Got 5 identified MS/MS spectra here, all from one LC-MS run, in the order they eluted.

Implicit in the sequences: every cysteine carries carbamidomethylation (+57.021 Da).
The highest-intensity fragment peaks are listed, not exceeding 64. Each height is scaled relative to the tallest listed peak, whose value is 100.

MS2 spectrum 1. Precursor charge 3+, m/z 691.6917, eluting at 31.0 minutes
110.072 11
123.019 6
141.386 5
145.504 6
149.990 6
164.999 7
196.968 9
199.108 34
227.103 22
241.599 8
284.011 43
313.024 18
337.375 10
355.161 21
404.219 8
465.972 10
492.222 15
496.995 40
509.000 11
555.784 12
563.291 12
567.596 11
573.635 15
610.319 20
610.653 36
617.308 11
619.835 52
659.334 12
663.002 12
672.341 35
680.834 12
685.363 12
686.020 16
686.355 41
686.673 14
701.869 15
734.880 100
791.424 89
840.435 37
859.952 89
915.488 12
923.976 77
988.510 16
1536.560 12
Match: PEQHLTELREPAPGTNQR (high, 99%)
Modifications: none
Chemical formula: C87H141N29O30
Calculated mass: 2072.0399 Da
Bonds covered: 9 of 17
Protein's organism: Homo sapiens
Identified fragments: 734.880 is y13^2 | 859.952 is y15^2 | 791.424 is y14^2 | 923.976 is y16^2 | 619.835 is y11^2 | 840.435 is y8 | 672.341 is y6 | 199.108 is a2 | 227.103 is b2 | 355.161 is b3 | 988.510 is y17^2 | 686.020 is parent-NH3^3 | 573.635 is y15^3 | 492.222 is b4 | 563.291 is y10^2 | 659.334 is y17^3 | 617.308 is b10^2 | 110.072 is imm H

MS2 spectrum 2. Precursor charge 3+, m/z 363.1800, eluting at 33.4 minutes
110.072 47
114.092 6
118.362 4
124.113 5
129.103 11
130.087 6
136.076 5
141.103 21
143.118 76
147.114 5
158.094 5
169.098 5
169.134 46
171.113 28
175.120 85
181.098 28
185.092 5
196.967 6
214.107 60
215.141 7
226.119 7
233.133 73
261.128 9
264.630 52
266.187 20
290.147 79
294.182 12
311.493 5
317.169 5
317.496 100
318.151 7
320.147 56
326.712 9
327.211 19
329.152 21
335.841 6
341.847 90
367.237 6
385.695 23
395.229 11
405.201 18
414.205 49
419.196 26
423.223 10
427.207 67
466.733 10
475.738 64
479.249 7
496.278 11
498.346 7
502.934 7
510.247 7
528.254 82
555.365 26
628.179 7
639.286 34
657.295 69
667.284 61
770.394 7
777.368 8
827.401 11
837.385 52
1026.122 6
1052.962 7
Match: M(ox)LGLETHDR (high, 99%)
Modifications: oxidation on M1
Chemical formula: C44H74N14O16S
Calculated mass: 1086.5128 Da
Bonds covered: 7 of 8
Protein's organism: Homo sapiens
Identified fragments: 341.847 is parent-CH4SO^3 | 175.120 is y1 | 528.254 is y4 | 290.147 is y2 | 143.118 is LG-CO internal | 233.133 is a2 | 657.295 is y5 | 427.207 is y3 | 214.107 is y3^2 | 320.147 is y5-H2O^2 | 264.630 is y4^2 | 414.205 is y7^2 | 110.072 is imm H | 639.286 is y5-H2O | 171.113 is LG internal | 385.695 is y6^2 | 329.152 is y5^2 | 405.201 is y7-H2O^2 | 496.278 is b5-CH4SO | 827.401 is y7 | 261.128 is b2 | 510.247 is y4-H2O | 318.151 is b3 | 367.237 is b4-CH4SO | 158.094 is y1-NH3

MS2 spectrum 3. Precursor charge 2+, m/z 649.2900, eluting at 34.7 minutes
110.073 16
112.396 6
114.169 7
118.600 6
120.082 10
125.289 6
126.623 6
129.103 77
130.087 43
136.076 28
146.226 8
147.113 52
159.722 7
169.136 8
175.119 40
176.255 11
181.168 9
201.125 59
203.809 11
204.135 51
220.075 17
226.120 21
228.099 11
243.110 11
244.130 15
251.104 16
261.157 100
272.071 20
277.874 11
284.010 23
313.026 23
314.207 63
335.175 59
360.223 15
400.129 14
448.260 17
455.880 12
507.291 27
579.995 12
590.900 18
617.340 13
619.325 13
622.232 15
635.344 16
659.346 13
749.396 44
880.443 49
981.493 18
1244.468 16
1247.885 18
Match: (ac)-CNTMNQFVNK (high, 99%)
Modifications: acetylation on the N-terminus
Chemical formula: C53H84N16O18S2
Calculated mass: 1296.5591 Da
Bonds covered: 8 of 9
Protein's organism: Homo sapiens
Identified fragments: 261.157 is y2 | 129.103 is y1-H2O | 147.113 is y1 | 880.443 is y7 | 749.396 is y6 | 130.087 is y1-NH3 | 507.291 is y4 | 981.493 is y8 | 635.344 is y5 | 360.223 is y3 | 244.130 is y2-NH3 | 400.129 is b3-H2O | 120.082 is imm F

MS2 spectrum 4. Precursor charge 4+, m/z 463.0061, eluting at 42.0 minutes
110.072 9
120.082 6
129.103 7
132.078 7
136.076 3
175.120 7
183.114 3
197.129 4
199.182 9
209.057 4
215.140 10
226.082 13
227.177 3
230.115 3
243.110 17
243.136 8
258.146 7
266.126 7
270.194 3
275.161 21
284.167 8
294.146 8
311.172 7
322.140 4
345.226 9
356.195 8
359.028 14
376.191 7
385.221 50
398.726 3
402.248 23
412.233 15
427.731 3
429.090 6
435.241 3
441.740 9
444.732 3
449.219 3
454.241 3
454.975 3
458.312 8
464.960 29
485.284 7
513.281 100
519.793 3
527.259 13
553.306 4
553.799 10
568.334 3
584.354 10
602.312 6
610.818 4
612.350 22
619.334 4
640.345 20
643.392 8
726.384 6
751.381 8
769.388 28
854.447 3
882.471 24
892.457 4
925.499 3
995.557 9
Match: RIDQVNQLLELDHQK (high, 99%)
Modifications: none
Chemical formula: C79H133N25O26
Calculated mass: 1847.9854 Da
Bonds covered: 10 of 14
Protein's organism: Homo sapiens
Identified fragments: 513.281 is b4 | 385.221 is b3 | 769.388 is y6 | 882.471 is y7 | 612.350 is b5 | 640.345 is y5 | 243.110 is NQ internal | 412.233 is y3 | 527.259 is y4 | 584.354 is a5 | 215.140 is LE-CO internal | 553.799 is y9-NH3^2 | 441.740 is y7^2 | 995.557 is y8 | 110.072 is imm H | 199.182 is LL-CO internal | 751.381 is y6-H2O | 356.195 is NQL internal | 243.136 is LE internal | 129.103 is y1-H2O | 376.191 is y6-H2O^2 | 266.126 is HQ internal | 258.146 is y2-NH3 | 485.284 is a4 | 619.334 is y10^2 | 610.818 is y10-NH3^2 | 553.306 is y9-H2O^2 | 270.194 is b2 | 854.447 is b7 | 227.177 is LL internal | 427.731 is b7^2

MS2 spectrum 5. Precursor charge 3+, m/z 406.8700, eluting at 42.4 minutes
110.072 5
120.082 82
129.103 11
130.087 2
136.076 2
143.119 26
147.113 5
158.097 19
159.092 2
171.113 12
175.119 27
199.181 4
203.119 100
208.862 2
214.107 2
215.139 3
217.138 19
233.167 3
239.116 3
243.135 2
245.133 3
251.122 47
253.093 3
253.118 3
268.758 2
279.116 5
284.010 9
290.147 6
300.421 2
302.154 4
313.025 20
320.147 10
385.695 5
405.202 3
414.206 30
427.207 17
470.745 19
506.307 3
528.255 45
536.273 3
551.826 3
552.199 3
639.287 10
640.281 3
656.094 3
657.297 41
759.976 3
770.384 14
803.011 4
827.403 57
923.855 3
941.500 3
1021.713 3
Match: FMLGLETHDR (high, 99%)
Modifications: none
Chemical formula: C53H83N15O16S
Calculated mass: 1217.5863 Da
Bonds covered: 9 of 9
Protein's organism: Homo sapiens
Identified fragments: 120.082 is imm F | 827.403 is y7 | 251.122 is a2 | 528.255 is y4 | 657.297 is y5 | 414.206 is y7^2 | 175.119 is y1 | 143.119 is LG-CO internal | 470.745 is y8^2 | 217.138 is ML-CO internal | 427.207 is y3 | 770.384 is y6 | 171.113 is LG internal | 320.147 is y5-H2O^2 | 639.287 is y5-H2O | 290.147 is y2 | 279.116 is b2 | 385.695 is y6^2 | 110.072 is imm H | 302.154 is MLG internal | 215.139 is LE-CO internal | 253.093 is HD internal | 536.273 is y9^2 | 239.116 is TH internal | 405.202 is y7-H2O^2 | 245.133 is ML internal | 243.135 is LE internal | 214.107 is y3^2

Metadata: The biological source of the sample is Homo sapiens. The fragmentation method was HCD.